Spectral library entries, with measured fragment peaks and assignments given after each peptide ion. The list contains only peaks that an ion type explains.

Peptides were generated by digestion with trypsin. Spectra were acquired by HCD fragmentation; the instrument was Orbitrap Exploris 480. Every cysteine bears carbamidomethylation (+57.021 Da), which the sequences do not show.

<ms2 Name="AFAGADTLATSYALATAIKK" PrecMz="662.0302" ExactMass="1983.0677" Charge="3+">
<mz>120.081 129.102 130.086 136.075 147.112 191.118 219.112 631.417 847.967 883.487 978.602 1065.626 1166.676 1237.712</mz>
<intensity>92 22 9 13 23 100 55 10 21 32 12 19 30 33</intensity>
<ion>"immonium F" "y1-H2O" "y1-NH3" "immonium Y" "y1" "a2" "b2" "y6" "y17 2+" "y18 2+" "y9" "y10" "y11" "y12"</ion>
</ms2>
Match probability: 99%

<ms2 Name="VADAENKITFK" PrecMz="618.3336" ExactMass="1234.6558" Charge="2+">
<mz>102.055 129.102 130.086 143.118 147.112 171.112 286.139 294.181 395.228 475.768 533.284 568.800 609.334 750.452 879.498 950.530 1065.556 1136.592</mz>
<intensity>20 100 42 57 81 41 28 19 21 22 44 67 15 20 26 25 60 23</intensity>
<ion>"immonium E" "y1-H2O" "y1-NH3" "a2" "y1" "b2" "b3" "y2" "y3" "y8 2+" "y9 2+" "y10 2+" "parent-H2O 2+" "y6" "y7" "y8" "y9" "y10"</ion>
</ms2>
Match probability: 99%

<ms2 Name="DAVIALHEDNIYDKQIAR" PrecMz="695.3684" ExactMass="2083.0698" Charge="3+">
<mz>110.071 136.075 159.076 175.118 187.071 228.134 286.139 308.200 399.223 470.261 487.298 600.318 615.393 633.342 633.676 682.843 730.420 751.372 807.913 843.432 891.468 893.482 899.975 949.508 1078.518 1235.633 1364.677</mz>
<intensity>20 32 42 15 68 12 83 11 17 17 15 31 27 16 21 20 28 93 46 100 11 40 87 19 25 16 19</intensity>
<ion>"immonium H" "immonium Y" "a2" "y1" "b2" "int NI" "b3" "y5 2+" "b4" "b5" "y4" "y15 3+" "y5" "y16 3+" "y16 3+ M+1" "y11 2+" "y6" "y12 2+" "y13 2+" "y14 2+" "y15-NH3 2+" "y7" "y15 2+" "y16 2+" "b10" "y10" "y11"</ion>
</ms2>
Match probability: 90%

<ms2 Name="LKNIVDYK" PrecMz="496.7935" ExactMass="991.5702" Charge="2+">
<mz>101.107 129.102 130.086 136.075 147.113 200.139 225.159 228.134 242.186 292.165 310.176 327.203 356.229 425.202 431.735 440.253 442.229 469.314 524.271 637.355 683.408 733.387 734.371 751.397 879.495</mz>
<intensity>2 100 6 12 15 5 2 7 10 2 33 2 5 8 2 10 5 2 8 7 8 4 4 46 6</intensity>
<ion>"immonium K" "y1-H2O" "y1-NH3" "immonium Y" "y1" "int NI-CO" "b2-NH3" "int NI" "b2" "y2-H2O" "y2" "int NIV" "b3" "y3" "y7-NH3 2+" "y7 2+" "int NIVD" "b4" "y4" "y5" "b6" "y6-H2O" "y6-NH3" "y6" "y7"</ion>
</ms2>
Match probability: 99%

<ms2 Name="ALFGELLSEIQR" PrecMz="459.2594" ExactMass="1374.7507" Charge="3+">
<mz>102.055 120.081 157.133 175.119 185.128 286.150 303.179 416.259 490.268 518.257 545.304 614.331 631.346 632.335 745.420 858.505 1044.573</mz>
<intensity>21 60 51 20 24 8 16 34 7 22 25 9 11 100 25 9 8</intensity>
<ion>"immonium E" "immonium F" "a2" "y1" "b2" "y2-NH3" "y2" "y3" "a5" "b5" "y4" "y5-H2O" "b6" "y5" "y6" "y7" "y9"</ion>
</ms2>
Match probability: 99%